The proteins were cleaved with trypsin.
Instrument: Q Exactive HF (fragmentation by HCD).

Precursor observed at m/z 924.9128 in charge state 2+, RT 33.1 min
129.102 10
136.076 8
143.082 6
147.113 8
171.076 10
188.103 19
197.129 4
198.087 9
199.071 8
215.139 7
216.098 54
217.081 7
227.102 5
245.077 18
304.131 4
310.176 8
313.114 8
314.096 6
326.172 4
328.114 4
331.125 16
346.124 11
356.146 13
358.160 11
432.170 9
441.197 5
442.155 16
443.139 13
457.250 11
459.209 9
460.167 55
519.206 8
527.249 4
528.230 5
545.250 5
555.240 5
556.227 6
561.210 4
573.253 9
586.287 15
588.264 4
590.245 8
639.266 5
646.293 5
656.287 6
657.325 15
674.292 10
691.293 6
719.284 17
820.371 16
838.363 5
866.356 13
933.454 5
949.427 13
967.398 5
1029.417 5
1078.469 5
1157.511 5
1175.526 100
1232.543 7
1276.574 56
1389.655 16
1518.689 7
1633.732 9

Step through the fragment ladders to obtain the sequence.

Precursor m/z 924.9128, charge 2+, neutral mass 1847.811 Da.

y ladder as read from the C-terminus, with water plus a proton (19.018) as the base:
y1 147.113: +128.095 = K
y2 310.176: +163.063 = Y
y3 457.250: +147.074 = F
y4 586.287: +129.037 = E
y5 657.325: +71.038 = A
y7 949.427: +292.102 = a gap that could be E + Y
y8 1078.469: +129.042 = E
y9 1175.526: +97.057 = P
y10 1276.574: +101.048 = T
y11 1389.655: +113.081 = L/I
y12 1518.689: +129.034 = E
y13 1633.732: +115.043 = D
MH+ minus the last y ion: 215.09 = a gap that could be N + T, or Q + S

The b ions, taken from the N-terminus, build up from a proton (1.007):
b2 216.098: +215.091 = a gap that could be N + T, or Q + S
b3 331.125: +115.027 = D
b4 460.167: +129.042 = E
b5 573.253: +113.086 = L/I
b6 674.292: +101.039 = T

These singly charged ions give only part of the sequence: <215.091>DELTPE<292.102>AEFYK. Leu and Ile weigh the same, so both are written L.

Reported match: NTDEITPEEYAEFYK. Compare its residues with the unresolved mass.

215.091 = NT (calculated 215.091)
292.102 = EY (calculated 292.106)
Total: 1847.810 Da calculated, 1847.811 Da from the precursor.

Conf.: confident
Peak labels: 1175.526 [y9], 1276.574 [y10], 460.167 [b4], 216.098 [b2], 188.103 [a2], 245.077 [internal DE], 719.284 [internal PEEYAE], 331.125 [b3], 442.155 [b4-H2O], 1389.655 [y11], 586.287 [y4], 657.325 [y5], 949.427 [y7], 356.146 [internal PEE], 443.139 [b4-NH3], 346.124 [internal TDE], 457.250 [y3], 358.160 [internal DEI], 129.102 [y1-H2O], 674.292 [b6], 198.087 [b2-H2O], 573.253 [b5], 432.170 [a4], 1633.732 [y13], 459.209 [internal TDEI], 199.071 [b2-NH3], 136.076 [imm(Y)], 310.176 [y2], 147.113 [y1], 313.114 [b3-H2O], 590.245 [internal PEEYA], 519.206 [internal PEEY], 215.139 [internal IT], 217.081 [internal TD], 1518.689 [y12], 314.096 [b3-NH3], 656.287 [b6-H2O], 556.227 [b5-NH3], 1078.469 [y8], 227.102 [internal PE], 555.240 [b5-H2O], 1157.511 [y9-H2O], 588.264 [y9 2+], 328.114 [internal TDE-H2O], 197.129 [internal IT-H2O]